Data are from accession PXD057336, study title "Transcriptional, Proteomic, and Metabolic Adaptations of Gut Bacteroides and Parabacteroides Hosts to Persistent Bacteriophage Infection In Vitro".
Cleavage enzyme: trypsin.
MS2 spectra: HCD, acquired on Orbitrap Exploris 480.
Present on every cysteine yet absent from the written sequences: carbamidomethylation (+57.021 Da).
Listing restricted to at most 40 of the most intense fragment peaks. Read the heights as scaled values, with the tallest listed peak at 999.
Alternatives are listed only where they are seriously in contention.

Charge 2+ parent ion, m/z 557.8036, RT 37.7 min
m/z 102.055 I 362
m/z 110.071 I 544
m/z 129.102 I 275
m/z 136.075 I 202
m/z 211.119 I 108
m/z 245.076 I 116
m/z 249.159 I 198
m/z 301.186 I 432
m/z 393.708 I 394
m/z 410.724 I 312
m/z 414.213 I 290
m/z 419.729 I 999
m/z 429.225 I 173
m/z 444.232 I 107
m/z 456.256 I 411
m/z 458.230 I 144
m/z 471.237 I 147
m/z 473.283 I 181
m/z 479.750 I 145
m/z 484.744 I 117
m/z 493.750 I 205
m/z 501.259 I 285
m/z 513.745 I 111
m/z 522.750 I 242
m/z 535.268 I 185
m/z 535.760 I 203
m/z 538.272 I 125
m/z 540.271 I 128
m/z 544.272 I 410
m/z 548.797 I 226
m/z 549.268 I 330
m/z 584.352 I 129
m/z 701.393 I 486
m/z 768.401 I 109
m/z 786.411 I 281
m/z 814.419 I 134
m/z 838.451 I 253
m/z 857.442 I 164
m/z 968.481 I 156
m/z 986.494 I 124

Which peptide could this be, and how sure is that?
LYHSQGKPGK
ID confidence: 99%

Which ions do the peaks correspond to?
419.729 is y8++, 110.071 is imm(H), 701.393 is y7, 301.186 is y3, 410.724 is y8-H2O++, 414.213 is b3, 501.259 is y9++, 129.102 is y1-H2O, 838.451 is y8, 548.797 is parent-H2O++, 136.075 is imm(Y), 249.159 is a2, 814.419 is b7